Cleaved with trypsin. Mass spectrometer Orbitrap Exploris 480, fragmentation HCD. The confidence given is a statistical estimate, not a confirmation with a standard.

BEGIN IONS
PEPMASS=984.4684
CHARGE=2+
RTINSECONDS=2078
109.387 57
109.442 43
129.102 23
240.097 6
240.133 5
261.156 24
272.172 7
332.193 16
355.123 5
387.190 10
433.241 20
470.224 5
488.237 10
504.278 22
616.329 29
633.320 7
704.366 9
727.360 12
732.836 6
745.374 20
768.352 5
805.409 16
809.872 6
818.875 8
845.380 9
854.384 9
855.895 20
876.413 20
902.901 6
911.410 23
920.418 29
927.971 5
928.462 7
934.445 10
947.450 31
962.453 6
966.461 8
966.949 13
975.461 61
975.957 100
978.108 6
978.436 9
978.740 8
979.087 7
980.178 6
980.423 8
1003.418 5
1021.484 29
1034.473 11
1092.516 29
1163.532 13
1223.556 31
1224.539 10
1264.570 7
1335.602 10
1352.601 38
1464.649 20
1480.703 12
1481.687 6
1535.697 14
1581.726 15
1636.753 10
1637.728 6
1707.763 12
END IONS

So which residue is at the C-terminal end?
The residue is lysine (K).

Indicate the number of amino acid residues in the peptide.
Residue count: 18.

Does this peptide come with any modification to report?
No modifications to list.

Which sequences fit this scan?
KEETKEMASETAEATANK 0.99

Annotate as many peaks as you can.
y1-H2O (129.10) | b2-H2O (240.13) | y2 (261.16) | y3 (332.19) | b3 (387.19) | y4 (433.24) | b4-H2O (470.22) | b4 (488.24) | y5 (504.28) | b5 (616.33) | y6 (633.32) | y7 (704.37) | b6-H2O (727.36) | b13 2+ (732.84) | b6 (745.37) | b14 2+ (768.35) | y8 (805.41) | b15-H2O 2+ (809.87) | b15 2+ (818.88) | b16-H2O 2+ (845.38) | b16 2+ (854.38) | y16 2+ (855.90) | b7 (876.41) | b17-NH3 2+ (902.90) | b17 2+ (911.41) | y17 2+ (920.42) | y9 (934.45) | b8 (947.45) | parent-H2O 2+ (975.46) | parent-NH3 2+ (975.96) | y10 (1021.48) | b9 (1034.47) | y11 (1092.52) | b10 (1163.53) | y12 (1223.56) | b11 (1264.57) | b12 (1335.60) | y13 (1352.60) | b13 (1464.65) | y14 (1480.70) | b14 (1535.70) | y15 (1581.73) | b15 (1636.75) | b16 (1707.76)

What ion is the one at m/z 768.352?
The peak at m/z 768.352 is b14 2+: the first 14 residues (KEETKEMASETAEA), charge 2+.

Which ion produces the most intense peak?
m/z 975.957: parent-NH3 2+, the whole peptide after loss of ammonia.

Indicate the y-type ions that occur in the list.
y2, y3, y4, y5, y6, y7, y8, y9, y10, y11, y12, y13, y14, y15, y16 and y17.